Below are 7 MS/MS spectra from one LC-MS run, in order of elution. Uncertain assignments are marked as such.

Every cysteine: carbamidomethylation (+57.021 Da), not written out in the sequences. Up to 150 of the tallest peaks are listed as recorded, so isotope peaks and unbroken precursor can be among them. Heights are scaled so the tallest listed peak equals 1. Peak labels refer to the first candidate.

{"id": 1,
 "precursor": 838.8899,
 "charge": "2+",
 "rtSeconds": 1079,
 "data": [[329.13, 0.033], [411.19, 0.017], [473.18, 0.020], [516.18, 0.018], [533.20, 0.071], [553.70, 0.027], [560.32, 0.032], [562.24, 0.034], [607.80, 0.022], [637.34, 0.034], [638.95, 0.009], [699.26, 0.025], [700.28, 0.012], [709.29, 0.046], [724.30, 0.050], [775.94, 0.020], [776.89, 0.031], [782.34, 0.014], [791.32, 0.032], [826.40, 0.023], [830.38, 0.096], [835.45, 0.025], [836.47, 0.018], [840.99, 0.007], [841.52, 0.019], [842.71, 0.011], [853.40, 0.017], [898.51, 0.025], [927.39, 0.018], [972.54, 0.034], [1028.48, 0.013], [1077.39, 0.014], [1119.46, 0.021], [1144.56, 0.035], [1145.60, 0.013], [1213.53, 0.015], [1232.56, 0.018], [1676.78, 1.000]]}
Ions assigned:
y7	835.45
y8 +H	972.54
y10 +GD	1144.56
b4	533.20
b4-17	516.18
b10-18	1213.53
precursor-17^2+	830.38
precursor	1676.78
Hits: {"CEDKGDHYLINGQK": "60%"}

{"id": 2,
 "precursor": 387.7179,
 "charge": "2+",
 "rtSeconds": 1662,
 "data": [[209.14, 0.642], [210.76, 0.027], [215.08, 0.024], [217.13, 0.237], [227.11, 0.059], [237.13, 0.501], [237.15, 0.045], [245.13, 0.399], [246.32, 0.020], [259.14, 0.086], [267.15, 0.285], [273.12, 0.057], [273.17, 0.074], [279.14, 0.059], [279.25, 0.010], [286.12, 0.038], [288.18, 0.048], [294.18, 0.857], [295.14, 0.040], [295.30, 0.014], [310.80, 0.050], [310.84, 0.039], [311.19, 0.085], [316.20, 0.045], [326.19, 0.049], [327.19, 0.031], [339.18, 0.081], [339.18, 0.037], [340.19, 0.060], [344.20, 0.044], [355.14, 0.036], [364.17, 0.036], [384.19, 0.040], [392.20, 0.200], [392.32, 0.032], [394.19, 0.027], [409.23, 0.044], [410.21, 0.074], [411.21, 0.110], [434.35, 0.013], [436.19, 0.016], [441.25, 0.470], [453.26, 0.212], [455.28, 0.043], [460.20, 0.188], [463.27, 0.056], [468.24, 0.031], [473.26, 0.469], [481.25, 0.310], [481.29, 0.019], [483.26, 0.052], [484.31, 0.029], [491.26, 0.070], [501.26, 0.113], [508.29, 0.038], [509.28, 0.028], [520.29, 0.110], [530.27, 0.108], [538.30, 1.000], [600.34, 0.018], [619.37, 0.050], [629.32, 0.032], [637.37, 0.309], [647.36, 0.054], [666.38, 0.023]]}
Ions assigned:
y2 +FK	294.18
b5	481.25
a5	453.26
Hits: {"AGHSKFK": "50%"}

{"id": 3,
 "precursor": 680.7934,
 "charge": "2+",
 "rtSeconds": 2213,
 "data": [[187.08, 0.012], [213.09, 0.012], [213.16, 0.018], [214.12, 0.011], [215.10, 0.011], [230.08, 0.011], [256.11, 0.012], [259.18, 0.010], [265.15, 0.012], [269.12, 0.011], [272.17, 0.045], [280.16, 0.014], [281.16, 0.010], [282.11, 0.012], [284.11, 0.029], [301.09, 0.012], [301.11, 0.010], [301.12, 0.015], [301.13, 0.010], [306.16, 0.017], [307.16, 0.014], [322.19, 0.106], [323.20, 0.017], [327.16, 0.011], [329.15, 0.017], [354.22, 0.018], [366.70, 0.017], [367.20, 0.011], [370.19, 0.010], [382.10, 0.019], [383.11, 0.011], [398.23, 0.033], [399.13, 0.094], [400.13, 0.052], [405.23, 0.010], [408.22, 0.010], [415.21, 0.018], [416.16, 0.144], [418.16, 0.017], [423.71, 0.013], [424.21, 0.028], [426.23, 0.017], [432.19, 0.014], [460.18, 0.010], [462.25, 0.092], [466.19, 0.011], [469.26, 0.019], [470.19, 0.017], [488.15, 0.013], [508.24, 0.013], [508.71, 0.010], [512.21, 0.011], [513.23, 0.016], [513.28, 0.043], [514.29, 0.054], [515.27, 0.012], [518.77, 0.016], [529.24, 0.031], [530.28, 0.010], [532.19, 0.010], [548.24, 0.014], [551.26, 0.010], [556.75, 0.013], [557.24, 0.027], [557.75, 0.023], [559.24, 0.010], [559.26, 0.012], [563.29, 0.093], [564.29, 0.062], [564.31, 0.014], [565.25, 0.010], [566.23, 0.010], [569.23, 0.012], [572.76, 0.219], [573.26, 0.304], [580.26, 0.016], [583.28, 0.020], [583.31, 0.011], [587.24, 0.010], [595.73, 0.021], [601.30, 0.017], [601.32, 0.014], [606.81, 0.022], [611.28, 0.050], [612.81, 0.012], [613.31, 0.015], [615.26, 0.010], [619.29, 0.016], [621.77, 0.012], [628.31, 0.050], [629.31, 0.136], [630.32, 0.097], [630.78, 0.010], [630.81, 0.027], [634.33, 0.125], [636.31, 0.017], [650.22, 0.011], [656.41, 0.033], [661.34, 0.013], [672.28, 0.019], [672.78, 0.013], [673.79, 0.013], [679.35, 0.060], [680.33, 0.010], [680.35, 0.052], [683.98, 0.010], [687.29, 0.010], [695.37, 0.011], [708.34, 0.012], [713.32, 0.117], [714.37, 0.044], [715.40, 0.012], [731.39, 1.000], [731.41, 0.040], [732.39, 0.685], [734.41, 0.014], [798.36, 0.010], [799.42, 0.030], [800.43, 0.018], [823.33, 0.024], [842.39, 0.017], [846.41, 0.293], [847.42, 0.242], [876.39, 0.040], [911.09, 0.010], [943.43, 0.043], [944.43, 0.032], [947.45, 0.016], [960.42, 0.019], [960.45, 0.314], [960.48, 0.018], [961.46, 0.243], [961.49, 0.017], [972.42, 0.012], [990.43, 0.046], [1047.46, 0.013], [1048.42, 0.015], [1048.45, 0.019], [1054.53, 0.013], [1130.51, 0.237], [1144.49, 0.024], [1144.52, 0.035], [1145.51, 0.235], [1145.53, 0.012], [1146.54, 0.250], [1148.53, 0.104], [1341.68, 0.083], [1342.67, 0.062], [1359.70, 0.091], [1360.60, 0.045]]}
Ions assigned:
y2 +FR	322.19
y5 +FED	713.32
y6 +Y	876.39
y7 +N	990.43
y8 +G	1047.46
y9 +P	1144.52
y9^2+	572.76
y4-18	548.24
y7-18	972.42
precursor-17^2+	672.28
y9^2+ 13C	573.26
precursor-17^2+ 13C	672.78
y9 13C	1145.53
Hits: {"TDPGNYFEDFR": "90%"}
Further peaks fit a co-eluting peptide: VLWNDPATGVMR, charge 2, m/z 679.85; its peaks: b2 213.16, y3 405.23, y4 462.25, b4 513.28, b5 628.31, y6 634.33, y7 731.39, y8 846.41, y9 960.45, y10 1146.54

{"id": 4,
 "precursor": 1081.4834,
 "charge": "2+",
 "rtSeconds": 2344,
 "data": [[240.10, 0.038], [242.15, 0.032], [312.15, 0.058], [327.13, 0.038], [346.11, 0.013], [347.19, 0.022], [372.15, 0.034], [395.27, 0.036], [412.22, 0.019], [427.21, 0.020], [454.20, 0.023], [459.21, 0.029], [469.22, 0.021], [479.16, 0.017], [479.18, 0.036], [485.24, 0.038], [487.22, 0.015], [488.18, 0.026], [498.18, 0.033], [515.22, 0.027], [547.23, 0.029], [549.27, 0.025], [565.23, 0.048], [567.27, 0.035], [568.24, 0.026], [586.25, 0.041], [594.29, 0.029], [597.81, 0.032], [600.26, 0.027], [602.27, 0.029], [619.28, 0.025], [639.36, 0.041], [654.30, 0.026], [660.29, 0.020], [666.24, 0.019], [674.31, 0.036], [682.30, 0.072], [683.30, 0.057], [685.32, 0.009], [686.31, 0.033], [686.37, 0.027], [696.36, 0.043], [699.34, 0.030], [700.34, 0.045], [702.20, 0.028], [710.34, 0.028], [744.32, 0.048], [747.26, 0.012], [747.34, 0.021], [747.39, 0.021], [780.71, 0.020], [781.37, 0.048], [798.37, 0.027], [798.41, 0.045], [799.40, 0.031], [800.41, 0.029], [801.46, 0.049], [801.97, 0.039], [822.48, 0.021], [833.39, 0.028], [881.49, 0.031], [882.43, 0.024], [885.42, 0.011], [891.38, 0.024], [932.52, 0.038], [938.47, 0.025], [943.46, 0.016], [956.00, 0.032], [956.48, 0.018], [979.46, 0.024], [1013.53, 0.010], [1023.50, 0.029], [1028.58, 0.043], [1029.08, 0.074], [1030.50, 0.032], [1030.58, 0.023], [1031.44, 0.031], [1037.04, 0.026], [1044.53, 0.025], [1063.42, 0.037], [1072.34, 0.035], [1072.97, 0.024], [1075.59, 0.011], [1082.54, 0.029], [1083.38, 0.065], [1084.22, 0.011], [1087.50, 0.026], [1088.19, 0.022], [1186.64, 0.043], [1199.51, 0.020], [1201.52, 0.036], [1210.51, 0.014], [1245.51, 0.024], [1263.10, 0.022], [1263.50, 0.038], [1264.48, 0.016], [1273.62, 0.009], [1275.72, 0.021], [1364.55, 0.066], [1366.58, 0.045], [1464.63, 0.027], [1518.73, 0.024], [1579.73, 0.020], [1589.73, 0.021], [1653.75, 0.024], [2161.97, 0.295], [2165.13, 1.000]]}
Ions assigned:
y3 +AEK	347.19
y6 +SM[Oxidation]Y	744.32
y7 +F	891.38
y11	1263.50
y12 +T	1364.55
b5	515.22
b6 +A	586.25
b7 +L	699.34
b8 +V	798.41
b10 +TG	956.48
y11-18	1245.51
b5-17	498.18
b6-18	568.24
b7-17	682.30
b8-17	781.37
b9-17	882.43
b10-18	938.47
a5	487.22
precursor-17^2+	1072.97
precursor	2161.97
Hits: {"VDDNAALVTGAEDFSM[Oxidation]YAEK": "90%"}

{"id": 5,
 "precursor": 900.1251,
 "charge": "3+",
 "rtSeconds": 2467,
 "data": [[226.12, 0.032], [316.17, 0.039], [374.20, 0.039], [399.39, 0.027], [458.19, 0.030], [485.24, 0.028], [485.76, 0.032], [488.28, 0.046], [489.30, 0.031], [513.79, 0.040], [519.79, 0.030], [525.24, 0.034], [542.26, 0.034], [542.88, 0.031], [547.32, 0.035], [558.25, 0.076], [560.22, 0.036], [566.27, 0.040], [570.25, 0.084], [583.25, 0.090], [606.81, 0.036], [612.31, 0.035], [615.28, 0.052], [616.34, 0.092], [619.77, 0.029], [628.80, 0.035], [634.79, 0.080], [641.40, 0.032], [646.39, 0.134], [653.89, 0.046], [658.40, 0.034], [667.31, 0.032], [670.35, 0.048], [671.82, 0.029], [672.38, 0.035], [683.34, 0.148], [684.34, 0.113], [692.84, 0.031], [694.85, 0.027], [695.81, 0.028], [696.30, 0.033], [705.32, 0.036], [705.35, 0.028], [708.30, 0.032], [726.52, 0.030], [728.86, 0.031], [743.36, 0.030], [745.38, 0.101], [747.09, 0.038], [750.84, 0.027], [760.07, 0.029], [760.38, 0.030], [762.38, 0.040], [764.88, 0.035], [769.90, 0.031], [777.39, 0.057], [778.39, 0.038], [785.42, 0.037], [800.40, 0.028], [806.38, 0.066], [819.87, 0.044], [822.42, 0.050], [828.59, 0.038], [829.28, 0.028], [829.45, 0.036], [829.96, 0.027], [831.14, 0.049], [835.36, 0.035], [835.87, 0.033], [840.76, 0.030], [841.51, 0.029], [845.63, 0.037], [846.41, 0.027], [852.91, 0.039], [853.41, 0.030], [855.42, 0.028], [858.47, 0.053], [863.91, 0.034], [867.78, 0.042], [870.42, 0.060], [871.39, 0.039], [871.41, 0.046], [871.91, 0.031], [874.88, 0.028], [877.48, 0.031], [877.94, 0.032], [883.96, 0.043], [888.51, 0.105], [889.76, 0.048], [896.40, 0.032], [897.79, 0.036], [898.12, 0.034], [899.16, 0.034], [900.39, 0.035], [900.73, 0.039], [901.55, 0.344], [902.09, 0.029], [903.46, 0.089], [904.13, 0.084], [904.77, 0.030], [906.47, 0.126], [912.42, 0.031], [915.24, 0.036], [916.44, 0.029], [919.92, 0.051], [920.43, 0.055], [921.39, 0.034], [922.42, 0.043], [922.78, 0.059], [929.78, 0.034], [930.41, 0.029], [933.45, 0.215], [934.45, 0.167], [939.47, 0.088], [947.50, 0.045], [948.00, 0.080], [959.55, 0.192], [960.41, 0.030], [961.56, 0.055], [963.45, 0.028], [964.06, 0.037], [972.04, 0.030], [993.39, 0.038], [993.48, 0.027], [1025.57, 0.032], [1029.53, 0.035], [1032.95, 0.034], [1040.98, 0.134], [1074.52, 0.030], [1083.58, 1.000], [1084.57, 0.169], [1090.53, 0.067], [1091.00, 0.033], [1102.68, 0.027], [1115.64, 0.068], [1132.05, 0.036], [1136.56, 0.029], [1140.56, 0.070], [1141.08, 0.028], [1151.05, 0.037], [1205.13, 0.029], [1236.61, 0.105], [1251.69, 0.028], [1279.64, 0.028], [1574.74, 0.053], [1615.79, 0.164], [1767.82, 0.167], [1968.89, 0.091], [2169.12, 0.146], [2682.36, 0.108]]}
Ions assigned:
y4	488.28
y5 +Q	616.34
y6 +E	745.38
y7 +I	858.47
y9 +PQ	1083.58
y16^2+	947.50
y22^2+	1236.61
b9	933.45
b15	1615.79
b9-17	916.44
internal-LMA	316.17
internal-EQEA	458.19
internal-QENL	485.24
internal-PTQENL	683.34
internal-PTQENL 13C	684.34
b9 13C	934.45
Hits: {"LLMATSGMQPTQENLPQIEQEALR": "90%"}

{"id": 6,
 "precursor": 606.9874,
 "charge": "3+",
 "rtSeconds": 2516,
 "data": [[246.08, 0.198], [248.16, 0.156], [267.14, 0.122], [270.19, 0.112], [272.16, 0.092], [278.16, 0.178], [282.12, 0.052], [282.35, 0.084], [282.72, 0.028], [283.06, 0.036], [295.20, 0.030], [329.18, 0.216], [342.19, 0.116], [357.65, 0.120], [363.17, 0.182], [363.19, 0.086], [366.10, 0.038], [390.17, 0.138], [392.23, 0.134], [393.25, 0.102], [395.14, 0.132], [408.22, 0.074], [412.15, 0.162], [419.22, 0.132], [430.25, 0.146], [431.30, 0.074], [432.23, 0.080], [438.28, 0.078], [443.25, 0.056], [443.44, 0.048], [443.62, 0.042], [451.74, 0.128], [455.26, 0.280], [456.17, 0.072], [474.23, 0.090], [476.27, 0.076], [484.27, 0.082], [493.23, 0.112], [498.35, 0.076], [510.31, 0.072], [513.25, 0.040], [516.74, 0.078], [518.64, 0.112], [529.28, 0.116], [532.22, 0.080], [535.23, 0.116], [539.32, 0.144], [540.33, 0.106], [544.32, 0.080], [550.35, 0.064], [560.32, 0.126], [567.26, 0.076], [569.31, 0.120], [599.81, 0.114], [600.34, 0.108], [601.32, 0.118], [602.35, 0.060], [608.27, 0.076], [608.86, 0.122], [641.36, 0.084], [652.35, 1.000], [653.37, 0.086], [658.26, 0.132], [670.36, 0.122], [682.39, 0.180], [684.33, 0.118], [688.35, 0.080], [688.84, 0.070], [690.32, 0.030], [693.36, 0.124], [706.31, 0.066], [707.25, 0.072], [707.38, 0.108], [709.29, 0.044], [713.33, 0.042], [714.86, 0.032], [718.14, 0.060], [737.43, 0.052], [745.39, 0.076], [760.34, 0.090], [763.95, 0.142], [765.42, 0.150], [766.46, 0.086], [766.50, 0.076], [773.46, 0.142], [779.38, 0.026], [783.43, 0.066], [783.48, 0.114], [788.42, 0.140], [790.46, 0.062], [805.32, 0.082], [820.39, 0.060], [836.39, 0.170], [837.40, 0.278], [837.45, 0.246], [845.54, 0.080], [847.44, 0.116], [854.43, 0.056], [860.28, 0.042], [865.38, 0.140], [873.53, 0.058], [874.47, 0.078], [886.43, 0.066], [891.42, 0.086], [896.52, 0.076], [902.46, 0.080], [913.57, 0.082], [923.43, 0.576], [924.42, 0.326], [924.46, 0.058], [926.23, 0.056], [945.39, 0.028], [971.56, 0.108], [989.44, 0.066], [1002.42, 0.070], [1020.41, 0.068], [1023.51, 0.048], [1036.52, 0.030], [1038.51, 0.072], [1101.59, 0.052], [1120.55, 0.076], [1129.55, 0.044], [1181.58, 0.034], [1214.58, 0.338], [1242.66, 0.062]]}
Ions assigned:
y2 +TK	248.16
y3 +D	363.19
y4 +I	476.27
y7 +SSE	779.38
y8 +G	836.39
y9 +S	923.43
y10 +L	1036.52
b3 +INT	329.18
b5 +PI	539.32
b6 +M	670.36
b7 +I	783.43
b8 +L	896.52
y13-18^2+	688.35
y13-17^2+	688.84
b4-18	408.22
b6-18	652.35
b7-18	765.42
precursor-17^3+	601.32
internal-PIMI	455.26
b5 13C	540.33
y9 13C	924.42
Hits: {"INTPIMILSGSSEIDTK": "99%"}

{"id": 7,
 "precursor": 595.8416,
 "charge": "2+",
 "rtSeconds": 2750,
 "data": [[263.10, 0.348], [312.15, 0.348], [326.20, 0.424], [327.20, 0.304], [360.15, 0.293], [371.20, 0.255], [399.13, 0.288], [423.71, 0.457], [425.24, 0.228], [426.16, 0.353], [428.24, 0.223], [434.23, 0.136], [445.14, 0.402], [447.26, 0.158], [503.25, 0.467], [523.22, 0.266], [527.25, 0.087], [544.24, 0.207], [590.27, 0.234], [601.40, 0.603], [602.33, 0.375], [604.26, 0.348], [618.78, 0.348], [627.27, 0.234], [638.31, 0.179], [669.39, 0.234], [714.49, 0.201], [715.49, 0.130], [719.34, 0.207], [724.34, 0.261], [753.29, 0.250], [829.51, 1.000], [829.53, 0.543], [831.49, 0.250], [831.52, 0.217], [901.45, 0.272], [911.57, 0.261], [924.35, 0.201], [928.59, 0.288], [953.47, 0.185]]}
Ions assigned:
y5	601.40
y6 +L	714.49
y7 +D	829.51
y8 +V	928.59
b2 +DF	263.10
b5 +VDL	590.27
y8-17	911.57
y6 13C	715.49
Hits: {"DFVDLLTLVR": "90%"}

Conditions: Organism of origin: Caulobacter vibrioides NA1000. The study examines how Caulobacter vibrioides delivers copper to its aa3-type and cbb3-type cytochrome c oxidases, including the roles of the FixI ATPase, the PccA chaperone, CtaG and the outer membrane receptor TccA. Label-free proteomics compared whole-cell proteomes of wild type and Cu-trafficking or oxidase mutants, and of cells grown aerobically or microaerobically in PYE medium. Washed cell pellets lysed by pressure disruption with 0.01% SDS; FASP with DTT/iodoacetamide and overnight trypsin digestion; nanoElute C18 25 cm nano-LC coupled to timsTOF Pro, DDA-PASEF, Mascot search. Sample conditions: strain: NA1000; material: whole cells. The digest was prepared with trypsin. The spectra were recorded on timsTOF Pro.